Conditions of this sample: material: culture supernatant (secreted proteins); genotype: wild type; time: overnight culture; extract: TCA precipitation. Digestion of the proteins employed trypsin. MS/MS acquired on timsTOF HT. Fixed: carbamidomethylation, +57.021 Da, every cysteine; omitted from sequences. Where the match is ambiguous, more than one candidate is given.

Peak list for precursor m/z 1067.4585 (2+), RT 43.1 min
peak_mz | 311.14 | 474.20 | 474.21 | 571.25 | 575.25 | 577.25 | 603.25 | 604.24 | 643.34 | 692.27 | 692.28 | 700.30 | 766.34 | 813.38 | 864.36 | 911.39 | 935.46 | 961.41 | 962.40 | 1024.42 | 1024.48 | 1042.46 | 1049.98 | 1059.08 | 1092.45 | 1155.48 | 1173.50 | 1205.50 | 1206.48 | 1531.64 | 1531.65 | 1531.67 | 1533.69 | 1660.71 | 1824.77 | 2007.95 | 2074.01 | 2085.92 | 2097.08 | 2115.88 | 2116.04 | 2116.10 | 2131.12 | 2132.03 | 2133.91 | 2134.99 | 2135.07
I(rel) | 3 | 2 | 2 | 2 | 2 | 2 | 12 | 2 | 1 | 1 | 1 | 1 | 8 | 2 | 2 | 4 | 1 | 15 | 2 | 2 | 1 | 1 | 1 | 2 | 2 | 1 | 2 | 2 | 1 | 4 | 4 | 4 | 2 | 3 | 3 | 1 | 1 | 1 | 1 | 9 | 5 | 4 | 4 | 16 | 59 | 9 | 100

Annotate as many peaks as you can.
ion	m/z
b(2)	311.14
b(3)	474.21
y(5)	577.25
b(4)	603.25
y(6)	692.28
b(5)	700.30
y(14)++	766.34
b(6)	813.38
y(8)	864.36
y(9)	961.41
b(8)	1042.46
y(10)	1092.45
b(9)-H2O	1155.48
b(9)	1173.50
y(11)	1206.48
y(14)	1531.67
y(15)	1660.71
precursor	2133.91

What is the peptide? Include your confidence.
* YFYEPLDNMPTADANGCR [0.99]

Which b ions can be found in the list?
b2, b3, b4, b5, b6, b8 and b9.

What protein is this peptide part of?
T9SS C-terminal target domain-containing protein (D1632_00665, A0A3M7LE75), residues 540 to 557 (other genes whose proteins hold it: 1).

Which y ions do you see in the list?
y5, y6, y8, y9, y10, y11, y14 and y15.